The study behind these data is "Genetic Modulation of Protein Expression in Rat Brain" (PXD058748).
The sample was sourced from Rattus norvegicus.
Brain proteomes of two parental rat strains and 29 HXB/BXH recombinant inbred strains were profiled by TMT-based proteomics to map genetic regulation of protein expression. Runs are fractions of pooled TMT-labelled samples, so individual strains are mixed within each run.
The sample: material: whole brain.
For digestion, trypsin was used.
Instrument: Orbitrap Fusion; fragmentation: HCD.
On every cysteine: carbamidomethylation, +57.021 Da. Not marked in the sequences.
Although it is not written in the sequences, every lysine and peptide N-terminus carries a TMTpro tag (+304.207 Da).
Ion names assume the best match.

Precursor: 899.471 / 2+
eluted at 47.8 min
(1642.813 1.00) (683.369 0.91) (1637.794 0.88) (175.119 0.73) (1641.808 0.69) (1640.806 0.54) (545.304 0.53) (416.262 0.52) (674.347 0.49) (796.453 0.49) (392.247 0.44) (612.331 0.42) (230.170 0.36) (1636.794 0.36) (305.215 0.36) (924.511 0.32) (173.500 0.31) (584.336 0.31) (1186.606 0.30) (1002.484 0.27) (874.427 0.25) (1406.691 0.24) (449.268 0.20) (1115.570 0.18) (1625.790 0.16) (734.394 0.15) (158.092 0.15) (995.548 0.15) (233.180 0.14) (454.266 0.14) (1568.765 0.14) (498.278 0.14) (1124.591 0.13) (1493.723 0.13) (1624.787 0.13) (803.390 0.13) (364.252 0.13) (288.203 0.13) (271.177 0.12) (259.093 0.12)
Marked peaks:
mz,ion
175.119,y1
288.203,y2
416.262,y3
545.304,y4
674.347,y5
803.390,y6
874.427,y7
1002.484,y8
1115.570,y9
1186.606,y10
1406.691,y12
392.247,b1
449.268,b2
612.331,b3
683.369,b4
796.453,b5
924.511,b6
995.548,b7
1124.591,b8
158.092,y1-NH3
271.177,y2-NH3
364.252,a1
584.336,a3
259.093,int EE
305.215,tag ion
Top candidate: SGYAIQAEEEQLR [99%]
Modifications: only the fixed ones
Molecular formula: C71[13C]7H125N19[15N]2O27
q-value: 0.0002
Taxon: Rattus norvegicus
Precursor neutral mass: 1796.927 Da
Order not shown by the fragments: none